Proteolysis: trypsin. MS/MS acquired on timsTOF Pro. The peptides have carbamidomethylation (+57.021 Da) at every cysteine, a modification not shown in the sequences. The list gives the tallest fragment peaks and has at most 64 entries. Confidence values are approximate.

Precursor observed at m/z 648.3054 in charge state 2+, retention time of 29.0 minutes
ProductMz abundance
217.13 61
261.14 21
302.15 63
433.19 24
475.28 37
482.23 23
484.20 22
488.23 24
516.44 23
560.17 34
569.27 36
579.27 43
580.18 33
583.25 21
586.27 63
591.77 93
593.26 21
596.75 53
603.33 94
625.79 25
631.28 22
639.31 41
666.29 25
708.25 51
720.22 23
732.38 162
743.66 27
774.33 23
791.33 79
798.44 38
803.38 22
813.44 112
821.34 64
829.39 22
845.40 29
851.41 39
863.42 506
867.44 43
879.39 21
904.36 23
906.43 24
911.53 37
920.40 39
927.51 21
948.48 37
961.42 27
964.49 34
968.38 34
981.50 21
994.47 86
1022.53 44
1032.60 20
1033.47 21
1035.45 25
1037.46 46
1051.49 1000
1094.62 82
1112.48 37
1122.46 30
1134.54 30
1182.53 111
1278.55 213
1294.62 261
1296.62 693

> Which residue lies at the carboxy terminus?
Lysine (K).

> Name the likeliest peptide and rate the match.
LMGMMEQLTNK, secure, 99%

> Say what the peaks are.
217.13,a2+
302.15,b3+
433.19,b4+
583.25,y10-NH3++
591.77,y10++
732.38,y6+
821.34,b7+
863.42,y7+
994.47,y8+
1033.47,y9-H2O+
1051.49,y9+
1182.53,y10+

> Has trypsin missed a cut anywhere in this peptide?
None.